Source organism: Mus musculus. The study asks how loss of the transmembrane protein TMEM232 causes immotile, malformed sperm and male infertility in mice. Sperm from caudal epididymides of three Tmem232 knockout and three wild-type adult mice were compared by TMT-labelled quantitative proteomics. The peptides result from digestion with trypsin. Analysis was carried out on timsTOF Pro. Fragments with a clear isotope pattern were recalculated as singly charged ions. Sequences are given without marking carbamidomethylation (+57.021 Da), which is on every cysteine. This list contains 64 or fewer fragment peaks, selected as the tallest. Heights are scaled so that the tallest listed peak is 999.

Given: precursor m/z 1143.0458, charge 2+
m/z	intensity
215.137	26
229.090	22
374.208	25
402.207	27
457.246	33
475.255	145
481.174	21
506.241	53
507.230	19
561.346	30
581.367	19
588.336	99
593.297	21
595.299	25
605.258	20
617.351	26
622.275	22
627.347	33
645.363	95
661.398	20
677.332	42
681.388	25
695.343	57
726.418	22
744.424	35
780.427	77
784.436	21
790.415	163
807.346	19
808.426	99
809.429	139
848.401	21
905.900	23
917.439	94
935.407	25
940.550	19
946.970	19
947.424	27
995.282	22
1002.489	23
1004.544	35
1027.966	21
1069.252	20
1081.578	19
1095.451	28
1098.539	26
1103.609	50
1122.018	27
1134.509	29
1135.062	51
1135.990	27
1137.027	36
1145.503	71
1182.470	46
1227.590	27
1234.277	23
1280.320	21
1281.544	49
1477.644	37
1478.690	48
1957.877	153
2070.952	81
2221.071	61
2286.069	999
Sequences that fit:
1) TILM[+15.9949]IGYPVVSCQWDEETK (prob. 0.99)
Chemical formula: C101H157N23O33S2
Theoretical neutral mass: 2284.0756 Da
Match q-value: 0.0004
Protein's organism: Mus musculus
Precursor neutral mass: 2284.077 Da
Residues whose order the peaks leave open: T1-I2, P8-V9, W14-D15, E16-K19
Annotation:
ion	m/z
y4	506.241
y6	807.346
y7	935.407
y8	1095.451
y9	1182.470
y10	1281.544
y12	1477.644
y16	1957.877
y17	2070.952
b2	215.137
b4	475.255
b5	588.336
b6	645.363
b7	808.426
b9	1004.544
b10	1103.609
b4-H2O	457.246
b6-CH4SO	581.367
b6-H2O	627.347
b7-CH4SO	744.424
b7-H2O	790.415
b9-CH4SO	940.550
a7	780.427
prec-NH3++	1134.509
int. ILM[+15.9949]	374.208